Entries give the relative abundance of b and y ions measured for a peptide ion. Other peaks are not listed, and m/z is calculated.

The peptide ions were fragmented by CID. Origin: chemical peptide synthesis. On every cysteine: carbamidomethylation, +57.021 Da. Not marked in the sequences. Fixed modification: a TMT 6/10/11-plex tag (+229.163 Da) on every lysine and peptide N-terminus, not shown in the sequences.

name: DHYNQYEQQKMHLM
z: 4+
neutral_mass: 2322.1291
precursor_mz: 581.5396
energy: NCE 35
productMz: [241.632, 263.142, 323.163, 345.197, 380.185, 382.210, 400.201, 444.753, 482.256, 508.783, 522.265, 525.746, 531.242, 560.280, 572.812, 590.267, 598.305, 614.634, 637.333, 641.986, 645.319, 654.296, 660.320, 687.672, 718.865, 725.367, 759.362, 782.894, 839.916, 887.421, 888.500, 896.955, 921.447, 962.475, 1050.484]
RelativeIntensity: [47, 47, 109, 109, 453, 31, 109, 593, 780, 999, 31, 187, 62, 234, 281, 156, 859, 156, 437, 359, 250, 125, 16, 484, 999, 78, 94, 406, 515, 31, 47, 31, 47, 62, 16]
annotation: ["b_2++", "y_2", "b_3++", "b_1", "b_4++", "y_7+++", "y_3", "y_5++", "b_2", "y_6++", "y_10+++", "b_6++", "y_4", "y_11+++", "y_7++", "b_7++", "b_10+++", "y_12+++", "y_8++", "b_11+++", "b_3", "b_8++", "y_13+++", "b_12+++", "y_9++", "b_13+++", "b_4", "y_10++", "y_11++", "b_5", "y_5", "b_10++", "y_12++", "b_11++", "b_6"]

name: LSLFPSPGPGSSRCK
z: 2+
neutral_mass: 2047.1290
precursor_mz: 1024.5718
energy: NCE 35
productMz: [343.254, 376.276, 430.286, 536.306, 543.370, 587.814, 679.856, 690.439, 692.407, 753.390, 756.922, 779.440, 787.492, 809.932, 836.938, 853.448, 866.472, 874.524, 923.493, 971.576, 1077.567, 1174.620, 1261.652, 1358.705, 1505.773, 1512.837, 1618.857, 1672.868, 1705.889]
RelativeIntensity: [110, 60, 250, 20, 430, 60, 120, 639, 40, 110, 20, 30, 20, 30, 30, 170, 30, 200, 20, 739, 30, 320, 70, 999, 240, 20, 60, 30, 120]
annotation: ["b_1", "y_1", "b_2", "y_2", "b_3", "y_9++", "y_11++", "b_4", "y_3", "y_12++", "b_13++", "y_4", "b_5", "y_13++", "b_14++", "y_14++", "y_5", "b_6", "y_6", "b_7", "y_8", "y_9", "y_10", "y_11", "y_12", "b_13", "y_13", "b_14", "y_14"]

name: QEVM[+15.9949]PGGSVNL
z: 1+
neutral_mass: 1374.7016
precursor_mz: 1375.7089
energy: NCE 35
productMz: [487.271, 586.340, 643.341, 733.375, 790.376, 830.428, 887.449, 889.445, 944.471, 1018.487, 1031.503, 1130.571, 1244.614]
RelativeIntensity: [360, 649, 350, 999, 100, 20, 120, 40, 150, 20, 290, 649, 599]
annotation: ["b_2", "b_3", "y_7", "b_4", "y_8", "b_5", "b_6", "y_9", "b_7", "y_10", "b_8", "b_9", "b_10"]

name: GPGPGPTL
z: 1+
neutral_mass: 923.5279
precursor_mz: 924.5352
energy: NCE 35
productMz: [287.192, 330.202, 384.244, 387.224, 441.266, 484.277, 538.319, 541.298, 595.340, 638.351, 692.393, 793.441]
RelativeIntensity: [40, 40, 30, 20, 290, 340, 20, 80, 290, 999, 20, 380]
annotation: ["b_1", "y_3", "b_2", "y_4", "b_3", "y_5", "b_4", "y_6", "b_5", "y_7", "b_6", "b_7"]

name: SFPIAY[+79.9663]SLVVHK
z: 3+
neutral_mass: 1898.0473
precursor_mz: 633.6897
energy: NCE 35
productMz: [257.171, 306.705, 317.202, 356.239, 376.276, 412.781, 456.297, 464.271, 513.335, 561.323, 577.812, 612.403, 613.331, 669.873, 674.407, 711.471, 718.399, 745.445, 762.397, 791.933, 824.556, 911.588, 988.474, 1075.506, 1188.590, 1287.659, 1386.727]
RelativeIntensity: [330, 200, 30, 160, 629, 40, 30, 120, 999, 40, 90, 719, 320, 10, 340, 260, 160, 250, 240, 70, 50, 30, 50, 100, 120, 120, 90]
annotation: ["y_2++", "y_3++", "b_1", "y_4++", "y_1", "y_5++", "y_6++", "b_2", "y_2", "b_3", "y_7++", "y_3", "y_8++", "y_9++", "b_4", "y_4", "y_10++", "b_5", "b_11++", "y_11++", "y_5", "y_6", "b_6", "b_7", "b_8", "b_9", "b_10"]